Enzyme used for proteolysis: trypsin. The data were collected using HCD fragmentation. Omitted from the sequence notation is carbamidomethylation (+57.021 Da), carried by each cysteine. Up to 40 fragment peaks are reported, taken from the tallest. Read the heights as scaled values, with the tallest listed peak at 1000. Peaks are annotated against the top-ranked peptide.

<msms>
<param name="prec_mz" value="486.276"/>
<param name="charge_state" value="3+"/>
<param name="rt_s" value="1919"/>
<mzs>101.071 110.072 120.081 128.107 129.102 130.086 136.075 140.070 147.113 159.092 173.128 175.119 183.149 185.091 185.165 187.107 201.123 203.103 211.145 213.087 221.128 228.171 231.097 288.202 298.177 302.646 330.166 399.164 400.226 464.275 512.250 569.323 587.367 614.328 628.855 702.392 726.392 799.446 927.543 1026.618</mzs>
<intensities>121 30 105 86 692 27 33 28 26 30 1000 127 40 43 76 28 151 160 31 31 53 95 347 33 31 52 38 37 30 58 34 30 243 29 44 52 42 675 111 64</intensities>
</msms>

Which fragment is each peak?
175.119	y1
288.202	y2
587.367	y4
702.392	y5
799.446	y6
400.226	y6²⁺
927.543	y7
464.275	y7²⁺
1026.618	y8
628.855	y10²⁺
201.123	b2
569.323	y9-H2O²⁺
173.128	a2
185.091	internal PD-CO
203.103	internal TE-CO
213.087	internal PD
228.171	internal VK
231.097	internal TE
330.166	internal VTE
399.164	internal PDW
512.250	internal PDWL
159.092	immonium W

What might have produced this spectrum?
TVTEVKPDWLIR
Conf.: very high